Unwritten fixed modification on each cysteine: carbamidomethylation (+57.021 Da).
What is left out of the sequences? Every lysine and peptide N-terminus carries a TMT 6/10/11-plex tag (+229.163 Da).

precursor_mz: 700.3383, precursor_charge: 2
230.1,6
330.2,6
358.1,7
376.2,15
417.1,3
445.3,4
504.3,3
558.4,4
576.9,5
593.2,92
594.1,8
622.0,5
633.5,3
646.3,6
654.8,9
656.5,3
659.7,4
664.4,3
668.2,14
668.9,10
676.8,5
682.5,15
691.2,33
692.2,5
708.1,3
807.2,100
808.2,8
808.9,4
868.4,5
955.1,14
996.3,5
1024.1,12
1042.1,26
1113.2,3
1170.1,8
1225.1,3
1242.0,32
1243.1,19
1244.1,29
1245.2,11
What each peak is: a2 = 330.2, y1 = 376.2, a3 = 417.1, b3 = 445.3, y3 = 593.2, y3 isotope = 594.1, parent-H2O++ = 691.2, y4 = 708.1, b6 = 807.2, b6 isotope = 808.2, y5 = 868.4, y6 = 955.1, a8 = 996.3, b8 = 1024.1, y7 = 1042.1, y8 = 1113.2
Putative IDs:
- GASSCDGCK, 99%
Chemical formula: C49[13C]8H96N14[15N]2O20S2
Monoisotopic mass: 1398.6637 Da
Precursor error: -1.2 ppm
Bonds covered: 7 of 8
Precursor neutral mass: 1398.662 Da
Peptide ends: one end was not made by the enzyme

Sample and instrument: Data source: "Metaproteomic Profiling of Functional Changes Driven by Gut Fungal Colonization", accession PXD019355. This sample is of Mus musculus origin. Sample conditions: material: jejunal tissue. Proteins were subjected to digestion with trypsin. Data were collected with CID fragmentation on Orbitrap Fusion Lumos. Fragment m/z values are accurate only to about 0.5.